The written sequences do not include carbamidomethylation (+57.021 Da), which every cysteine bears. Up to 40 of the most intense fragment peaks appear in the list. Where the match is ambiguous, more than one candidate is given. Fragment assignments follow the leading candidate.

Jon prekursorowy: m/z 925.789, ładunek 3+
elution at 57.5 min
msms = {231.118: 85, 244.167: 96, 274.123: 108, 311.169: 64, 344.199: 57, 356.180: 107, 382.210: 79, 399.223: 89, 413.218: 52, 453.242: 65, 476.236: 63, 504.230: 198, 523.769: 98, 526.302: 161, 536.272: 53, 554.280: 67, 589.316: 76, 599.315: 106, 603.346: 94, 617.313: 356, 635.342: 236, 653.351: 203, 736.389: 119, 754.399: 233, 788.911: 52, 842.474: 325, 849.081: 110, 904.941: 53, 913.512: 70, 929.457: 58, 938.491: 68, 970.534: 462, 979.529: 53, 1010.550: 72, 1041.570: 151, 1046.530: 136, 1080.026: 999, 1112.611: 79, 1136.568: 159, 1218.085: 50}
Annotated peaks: 1080.026 -> y19++; 1136.568 -> y20++; 849.081 -> y22+++; 231.118 -> b2; 344.199 -> b3; 504.230 -> b4; 617.313 -> b5; 904.941 -> b16++; 599.315 -> b5-H2O; 476.236 -> a4; 589.316 -> a5
Proposed peptide: VMLCIPQQTVETAHAEICGTIFEK (confidence 0.60); else something else (confidence 0.40)

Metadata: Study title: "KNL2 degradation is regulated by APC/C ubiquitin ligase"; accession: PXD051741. Material from Arabidopsis thaliana was analysed. Sample conditions: extract: IgG bead affinity purification, in-gel tryptic digest. Proteolytic enzyme: trypsin. Data acquired on maXis.